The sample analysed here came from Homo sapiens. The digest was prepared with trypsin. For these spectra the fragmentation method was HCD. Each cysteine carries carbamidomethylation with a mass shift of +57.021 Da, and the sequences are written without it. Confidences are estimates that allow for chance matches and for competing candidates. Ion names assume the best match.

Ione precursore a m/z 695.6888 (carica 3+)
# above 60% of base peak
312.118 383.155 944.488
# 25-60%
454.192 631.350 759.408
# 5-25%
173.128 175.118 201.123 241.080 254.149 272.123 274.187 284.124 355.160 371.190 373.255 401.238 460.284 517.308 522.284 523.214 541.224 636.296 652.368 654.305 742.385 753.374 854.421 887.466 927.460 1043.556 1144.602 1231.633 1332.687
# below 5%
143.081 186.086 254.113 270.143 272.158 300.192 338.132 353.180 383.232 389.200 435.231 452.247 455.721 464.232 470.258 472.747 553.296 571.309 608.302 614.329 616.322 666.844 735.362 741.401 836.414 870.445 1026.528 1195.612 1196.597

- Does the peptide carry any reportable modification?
  Yes. Modification(s): cyclisation to pyroglutamate on the N-terminus.

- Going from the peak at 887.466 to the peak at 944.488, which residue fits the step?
  The residue mass of glycine (G) is 57.021, which matches the gap of 57.022.

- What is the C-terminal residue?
  Arginine [R].

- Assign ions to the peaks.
  internal AA = 143.081, internal SL-CO = 173.128, y(1) = 175.118, internal GQ = 186.086, internal SL = 201.123, b(2) = 241.080, internal EAA-H2O = 254.113, internal ASL-H2O = 254.149, internal EAA = 272.123, internal ASL = 272.158, y(2) = 274.187, a(3) = 284.124, internal SLV = 300.192, b(3) = 312.118, a(4) = 355.160, y(3) = 373.255, b(4) = 383.155, internal VTST = 389.200, internal SLVT = 401.238, y(8)-H2O++ = 435.231, b(5) = 454.192, y(4) = 460.284, y(9)-NH3++ = 464.232, y(9)++ = 472.747, y(5) = 517.308, y(10)++ = 522.284, b(6)-H2O = 523.214, b(6) = 541.224, y(6)-NH3 = 614.329, y(12)++ = 616.322, y(6) = 631.350, b(7)-H2O = 636.296, b(7) = 654.305, y(13)++ = 666.844, b(8)-H2O = 735.362, y(7)-H2O = 741.401, y(7)-NH3 = 742.385, b(8) = 753.374, y(7) = 759.408, b(9)-H2O = 836.414, b(9) = 854.421, y(8)-NH3 = 870.445, y(8) = 887.466, y(9)-NH3 = 927.460, y(9) = 944.488, y(10)-NH3 = 1026.528, y(10) = 1043.556, y(11) = 1144.602, y(12) = 1231.633, y(13) = 1332.687

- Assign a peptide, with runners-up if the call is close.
  [Gln->pyro-Glu]-QEAAASLVTSTVGQQNGSVVR, 0.99

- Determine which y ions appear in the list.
  y1, y2, y3, y4, y5, y6, y7, y8, y9, y10, y11, y12 and y13.

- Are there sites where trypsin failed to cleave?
  Count: 0.